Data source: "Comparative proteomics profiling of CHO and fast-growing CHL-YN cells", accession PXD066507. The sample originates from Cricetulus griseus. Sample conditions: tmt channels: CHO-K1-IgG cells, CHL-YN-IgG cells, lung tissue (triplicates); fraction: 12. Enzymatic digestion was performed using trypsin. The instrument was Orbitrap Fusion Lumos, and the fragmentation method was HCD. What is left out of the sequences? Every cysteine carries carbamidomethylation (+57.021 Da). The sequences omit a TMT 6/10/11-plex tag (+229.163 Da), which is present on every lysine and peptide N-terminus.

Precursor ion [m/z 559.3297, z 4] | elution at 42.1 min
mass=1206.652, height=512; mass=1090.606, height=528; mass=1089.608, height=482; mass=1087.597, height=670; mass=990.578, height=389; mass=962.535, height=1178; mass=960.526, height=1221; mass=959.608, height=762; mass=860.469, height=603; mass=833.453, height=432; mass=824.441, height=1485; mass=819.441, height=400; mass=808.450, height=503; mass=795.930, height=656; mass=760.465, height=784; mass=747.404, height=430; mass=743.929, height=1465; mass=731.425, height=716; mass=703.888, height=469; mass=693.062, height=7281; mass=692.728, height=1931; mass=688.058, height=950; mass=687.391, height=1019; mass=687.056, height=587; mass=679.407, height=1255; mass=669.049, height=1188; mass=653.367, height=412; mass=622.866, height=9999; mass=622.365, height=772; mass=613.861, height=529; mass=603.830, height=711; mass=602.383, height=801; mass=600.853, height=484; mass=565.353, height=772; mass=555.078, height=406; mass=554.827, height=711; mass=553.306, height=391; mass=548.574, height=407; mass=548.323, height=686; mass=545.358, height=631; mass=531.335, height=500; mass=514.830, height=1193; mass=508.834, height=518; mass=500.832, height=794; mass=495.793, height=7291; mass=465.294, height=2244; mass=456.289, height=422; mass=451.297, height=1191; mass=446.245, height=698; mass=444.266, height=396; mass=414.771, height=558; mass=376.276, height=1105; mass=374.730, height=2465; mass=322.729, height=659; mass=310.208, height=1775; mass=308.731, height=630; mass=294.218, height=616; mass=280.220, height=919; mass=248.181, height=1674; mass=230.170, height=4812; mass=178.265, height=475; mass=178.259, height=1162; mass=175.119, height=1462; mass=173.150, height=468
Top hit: KGPSTVTDLEESKR, 0.99
Modified residues: only the fixed ones | Monoisotopic mass: 2233.2886 Da | Precursor mass error: +0.5 ppm | Backbone bonds with an ion: 12 of 13 | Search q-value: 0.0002 | Stretches of unproven order: S12-K13
Identified fragments:
mass=1206.652, height=512 (y8); mass=1090.606, height=528 (unknown); mass=1089.608, height=482 (unknown); mass=1087.597, height=670 (y7-H2O); mass=990.578, height=389 (y6); mass=962.535, height=1178 (unknown); mass=960.526, height=1221 (unknown); mass=959.608, height=762 (unknown); mass=860.469, height=603 (y5-NH3); mass=833.453, height=432 (unknown); mass=824.441, height=1485 (y13^2); mass=819.441, height=400 (unknown); mass=808.450, height=503 (b11^2); mass=795.930, height=656 (y12^2); mass=760.465, height=784 (unknown); mass=747.404, height=430 (y11^2); mass=743.929, height=1465 (b10^2); mass=731.425, height=716 (y4-NH3); mass=703.888, height=469 (y10^2); mass=693.062, height=7281 (unknown); mass=692.728, height=1931 (unknown); mass=688.058, height=950 (unknown); mass=687.391, height=1019 (unknown); mass=687.056, height=587 (unknown); mass=679.407, height=1255 (b9^2); mass=669.049, height=1188 (unknown); mass=653.367, height=412 (y9^2); mass=622.866, height=9999 (b8^2); mass=622.365, height=772 (unknown); mass=613.861, height=529 (b8-H2O^2); mass=603.830, height=711 (y8^2); mass=602.383, height=801 (y3-NH3); mass=600.853, height=484 (unknown); mass=565.353, height=772 (b7^2); mass=555.078, height=406 (parent-NH3^4); mass=554.827, height=711 (parent-H2O^4); mass=553.306, height=391 (y7^2); mass=548.574, height=407 (unknown); mass=548.323, height=686 (unknown); mass=545.358, height=631 (unknown); mass=531.335, height=500 (unknown); mass=514.830, height=1193 (b6^2); mass=508.834, height=518 (unknown); mass=500.832, height=794 (unknown); mass=495.793, height=7291 (y6^2); mass=465.294, height=2244 (b5^2); mass=456.289, height=422 (b5-H2O^2); mass=451.297, height=1191 (unknown); mass=446.245, height=698 (unknown); mass=444.266, height=396 (unknown); mass=414.771, height=558 (b4^2); mass=376.276, height=1105 (unknown); mass=374.730, height=2465 (y4^2); mass=322.729, height=659 (b2^2); mass=310.208, height=1775 (y3^2); mass=308.731, height=630 (unknown); mass=294.218, height=616 (b1^2); mass=280.220, height=919 (unknown); mass=248.181, height=1674 (unknown); mass=230.170, height=4812 (intact tag); mass=178.265, height=475 (unknown); mass=178.259, height=1162 (unknown); mass=175.119, height=1462 (y1); mass=173.150, height=468 (unknown)